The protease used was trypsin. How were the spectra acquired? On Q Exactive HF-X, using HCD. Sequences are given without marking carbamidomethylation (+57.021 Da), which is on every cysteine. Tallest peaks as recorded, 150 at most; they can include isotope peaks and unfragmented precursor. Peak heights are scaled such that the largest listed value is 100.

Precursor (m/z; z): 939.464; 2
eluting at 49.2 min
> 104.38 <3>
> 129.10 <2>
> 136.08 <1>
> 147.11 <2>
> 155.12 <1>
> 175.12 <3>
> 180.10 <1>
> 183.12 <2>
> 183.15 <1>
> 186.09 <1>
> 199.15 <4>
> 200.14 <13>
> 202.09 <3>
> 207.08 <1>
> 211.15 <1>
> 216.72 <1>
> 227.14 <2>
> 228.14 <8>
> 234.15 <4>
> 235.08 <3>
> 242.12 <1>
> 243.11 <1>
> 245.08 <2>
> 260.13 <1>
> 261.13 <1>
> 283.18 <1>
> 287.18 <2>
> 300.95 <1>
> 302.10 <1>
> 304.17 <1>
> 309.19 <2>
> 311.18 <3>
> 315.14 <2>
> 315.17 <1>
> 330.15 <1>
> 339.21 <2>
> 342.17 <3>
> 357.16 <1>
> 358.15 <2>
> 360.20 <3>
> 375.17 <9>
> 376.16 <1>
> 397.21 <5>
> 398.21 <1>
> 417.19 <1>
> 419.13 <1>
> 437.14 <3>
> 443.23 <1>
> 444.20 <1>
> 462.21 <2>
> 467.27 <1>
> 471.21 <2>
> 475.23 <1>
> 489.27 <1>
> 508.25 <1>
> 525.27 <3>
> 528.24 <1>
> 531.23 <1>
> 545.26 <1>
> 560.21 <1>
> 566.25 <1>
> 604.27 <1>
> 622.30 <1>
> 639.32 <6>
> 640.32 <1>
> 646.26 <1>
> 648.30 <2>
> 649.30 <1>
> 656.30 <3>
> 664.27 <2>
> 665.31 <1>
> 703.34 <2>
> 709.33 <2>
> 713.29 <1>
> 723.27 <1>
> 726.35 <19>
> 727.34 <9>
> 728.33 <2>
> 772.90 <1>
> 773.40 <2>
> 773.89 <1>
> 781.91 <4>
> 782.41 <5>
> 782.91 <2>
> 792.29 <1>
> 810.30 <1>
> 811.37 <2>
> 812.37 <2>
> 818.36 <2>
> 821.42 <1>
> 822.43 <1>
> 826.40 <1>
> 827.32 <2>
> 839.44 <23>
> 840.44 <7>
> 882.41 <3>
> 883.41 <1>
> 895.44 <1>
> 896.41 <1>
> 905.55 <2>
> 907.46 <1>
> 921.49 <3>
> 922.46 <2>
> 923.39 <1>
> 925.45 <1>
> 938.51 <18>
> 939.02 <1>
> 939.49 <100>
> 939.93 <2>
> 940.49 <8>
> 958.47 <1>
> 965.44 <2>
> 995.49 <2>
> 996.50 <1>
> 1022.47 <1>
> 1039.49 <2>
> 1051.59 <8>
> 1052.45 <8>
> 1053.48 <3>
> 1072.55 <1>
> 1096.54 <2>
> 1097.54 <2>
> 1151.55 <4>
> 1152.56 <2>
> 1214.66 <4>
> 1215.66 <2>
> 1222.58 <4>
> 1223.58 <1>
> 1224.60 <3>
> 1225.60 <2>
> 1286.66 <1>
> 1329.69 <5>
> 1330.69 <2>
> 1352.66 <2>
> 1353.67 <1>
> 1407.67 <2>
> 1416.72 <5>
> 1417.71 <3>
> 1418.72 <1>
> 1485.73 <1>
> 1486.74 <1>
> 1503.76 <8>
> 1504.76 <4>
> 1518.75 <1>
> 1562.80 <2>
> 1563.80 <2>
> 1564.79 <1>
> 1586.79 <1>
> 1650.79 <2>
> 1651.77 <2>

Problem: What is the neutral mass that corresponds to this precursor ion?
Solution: The value is 1876.913 Da, the product of (m/z − 1.00728) and 2.

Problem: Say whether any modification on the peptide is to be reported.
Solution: Yes, list oxidation on M3.

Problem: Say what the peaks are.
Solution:
m/z 129.10: y_1-H2O
m/z 136.08: imm. Y
m/z 147.11: y_1
m/z 200.14: a_2
m/z 202.09: SN internal
m/z 207.08: M[Oxidation]S-CO internal
m/z 228.14: b_2
m/z 234.15: y_2
m/z 235.08: M[Oxidation]S internal
m/z 243.11: NQ internal
m/z 261.13: LM[Oxidation] internal
m/z 311.18: b_3-CH4SO
m/z 330.15: SNQ internal
m/z 357.16: b_3-H2O
m/z 358.15: b_3-NH3
m/z 375.17: b_3
m/z 397.21: y_3
m/z 398.21: b_4-CH4SO
m/z 437.14: M[Oxidation]SSD internal
m/z 444.20: b_4-H2O
m/z 462.21: b_4
m/z 508.25: y_4-NH3
m/z 525.27: y_4
m/z 531.23: b_5-H2O
m/z 622.30: y_5-NH3
m/z 639.32: y_5
m/z 640.32: y_5 isotope
m/z 646.26: b_6-H2O
m/z 664.27: b_6
m/z 709.33: y_6-NH3
m/z 726.35: y_6
m/z 839.44: y_7
m/z 840.44: y_7 isotope
m/z 921.49: y_8-NH3
m/z 923.39: b_8-NH3
m/z 1022.47: b_9-NH3
m/z 1039.49: b_9
m/z 1051.59: y_9
m/z 1214.66: y_10
m/z 1215.66: y_10 isotope
m/z 1222.58: b_11-NH3
m/z 1223.58: b_11-NH3 isotope
m/z 1329.69: y_11
m/z 1330.69: y_11 isotope
m/z 1416.72: y_12
m/z 1417.71: b_13-CH4SO
m/z 1418.72: b_13-CH4SO isotope
m/z 1485.73: y_13-H2O
m/z 1486.74: y_13-NH3
m/z 1503.76: y_13
m/z 1504.76: y_13 isotope
m/z 1586.79: y_14-CH4SO
m/z 1650.79: y_14

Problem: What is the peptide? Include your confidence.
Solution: NLM[Oxidation]SSDYLVLSNQYSK
Est. probability: 0.99
Next best: none

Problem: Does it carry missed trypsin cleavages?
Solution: None present.

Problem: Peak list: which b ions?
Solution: b2, b3, b4, b6 and b9.

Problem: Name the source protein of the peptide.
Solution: Glycosyl transferase family 1 domain-containing protein (CNY62_04685, A0A1D2LXV5, Brochothrix thermosphacta), residues 154 to 169.

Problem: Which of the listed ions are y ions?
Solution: y1, y2, y3, y4, y5, y6, y7, y9, y10, y11, y12, y13 and y14.